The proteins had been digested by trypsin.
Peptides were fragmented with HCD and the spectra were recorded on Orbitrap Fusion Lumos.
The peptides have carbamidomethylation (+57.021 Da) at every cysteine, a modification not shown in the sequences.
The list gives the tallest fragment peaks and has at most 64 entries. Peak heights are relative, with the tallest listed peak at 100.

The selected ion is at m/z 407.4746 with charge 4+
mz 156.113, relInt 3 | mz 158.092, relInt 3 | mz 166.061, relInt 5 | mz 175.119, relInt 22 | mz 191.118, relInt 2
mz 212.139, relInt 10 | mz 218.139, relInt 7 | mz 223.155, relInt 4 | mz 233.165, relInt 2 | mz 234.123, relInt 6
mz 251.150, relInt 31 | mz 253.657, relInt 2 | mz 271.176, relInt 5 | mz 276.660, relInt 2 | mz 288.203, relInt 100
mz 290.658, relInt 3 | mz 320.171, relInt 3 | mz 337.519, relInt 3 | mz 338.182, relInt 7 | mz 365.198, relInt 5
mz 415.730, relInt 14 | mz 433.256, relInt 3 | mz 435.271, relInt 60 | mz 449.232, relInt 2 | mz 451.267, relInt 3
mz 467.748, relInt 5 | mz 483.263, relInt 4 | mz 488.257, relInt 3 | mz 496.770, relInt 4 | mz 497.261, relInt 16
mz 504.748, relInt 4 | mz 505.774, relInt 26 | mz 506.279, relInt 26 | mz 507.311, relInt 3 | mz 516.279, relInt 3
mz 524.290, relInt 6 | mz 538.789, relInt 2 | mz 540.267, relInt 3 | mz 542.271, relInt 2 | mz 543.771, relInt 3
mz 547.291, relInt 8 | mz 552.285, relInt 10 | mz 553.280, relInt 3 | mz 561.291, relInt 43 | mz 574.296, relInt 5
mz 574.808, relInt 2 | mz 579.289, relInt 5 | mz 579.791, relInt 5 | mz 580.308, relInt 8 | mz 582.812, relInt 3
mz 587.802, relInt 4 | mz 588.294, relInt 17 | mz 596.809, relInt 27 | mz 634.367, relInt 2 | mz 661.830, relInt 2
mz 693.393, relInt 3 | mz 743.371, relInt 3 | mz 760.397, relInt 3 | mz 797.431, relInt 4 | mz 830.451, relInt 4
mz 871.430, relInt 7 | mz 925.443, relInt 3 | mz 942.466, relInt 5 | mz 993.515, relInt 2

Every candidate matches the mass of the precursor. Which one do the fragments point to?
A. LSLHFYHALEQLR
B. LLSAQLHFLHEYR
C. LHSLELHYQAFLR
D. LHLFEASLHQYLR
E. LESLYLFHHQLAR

C, namely LHSLELHYQAFLR. Matched b and y fragment ions: 3 for A, 2 for B, 21 for C, 4 for D and 1 for E.

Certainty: 0.99
Labelled peaks:
ion	m/z
y1-NH3	158.092
y1	175.119
y3++	218.139
a2	223.155
b2	251.150
y4++	253.657
y2-NH3	271.176
y2	288.203
b5++	290.658
b3-H2O	320.171
b3	338.182
b7++	415.730
b4-H2O	433.256
y3	435.271
b4	451.267
y7++	467.748
b8-H2O++	488.257
b8++	497.261
y8++	524.290
int. LHYQ	542.271
b9-H2O++	552.285
b9++	561.291
b5	580.308
b10-H2O++	587.802
b10-NH3++	588.294
b10++	596.809
y5	634.367
b11-NH3++	661.830
b6	693.393
y6	797.431
b7	830.451
b8	993.515